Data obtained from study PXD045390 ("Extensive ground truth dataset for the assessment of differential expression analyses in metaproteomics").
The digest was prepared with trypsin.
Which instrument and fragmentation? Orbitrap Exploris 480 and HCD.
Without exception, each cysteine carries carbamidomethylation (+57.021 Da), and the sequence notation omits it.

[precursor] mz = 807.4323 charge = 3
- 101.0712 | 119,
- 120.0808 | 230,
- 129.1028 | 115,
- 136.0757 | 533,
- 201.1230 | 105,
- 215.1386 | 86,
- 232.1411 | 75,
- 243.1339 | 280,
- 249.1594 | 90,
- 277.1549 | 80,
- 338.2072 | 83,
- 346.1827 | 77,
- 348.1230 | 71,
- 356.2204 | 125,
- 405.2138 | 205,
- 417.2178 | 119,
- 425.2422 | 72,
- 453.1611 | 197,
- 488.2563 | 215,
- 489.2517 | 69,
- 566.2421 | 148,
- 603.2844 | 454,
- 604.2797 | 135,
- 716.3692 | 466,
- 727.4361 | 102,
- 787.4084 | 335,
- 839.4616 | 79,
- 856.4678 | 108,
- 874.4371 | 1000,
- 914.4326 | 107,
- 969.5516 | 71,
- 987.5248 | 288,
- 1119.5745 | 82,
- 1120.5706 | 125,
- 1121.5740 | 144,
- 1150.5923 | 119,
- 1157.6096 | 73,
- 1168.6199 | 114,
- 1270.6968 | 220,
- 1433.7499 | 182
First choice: AKEITAIELTEAYISAIDAANGR, probability 90%
Mods: none; Calculated monoisotopic mass: 2419.2595 Da; Mass error: +6.4 ppm; Matched intensity: 73%; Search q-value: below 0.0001; Measured neutral mass: 2419.275 Da
Annotation:
136.0757: Imm-Y
201.1230: int. IS
215.1386: int. IT
232.1411: y2+
243.1339: int. EI
249.1594: int. YI-CO
277.1549: int. YI
338.2072: int. IEL-H2O
346.1827: y3+
356.2204: int. IEL
417.2178: y4+
425.2422: b4-NH3+
488.2563: y5+
603.2844: y6+
716.3692: y7+
727.4361: b7+
787.4084: y8+
839.4616: b8-NH3+
856.4678: b8+
874.4371: y9+
969.5516: b9+
987.5248: y10+
1150.5923: y11+
1270.6968: b12+
1433.7499: b13+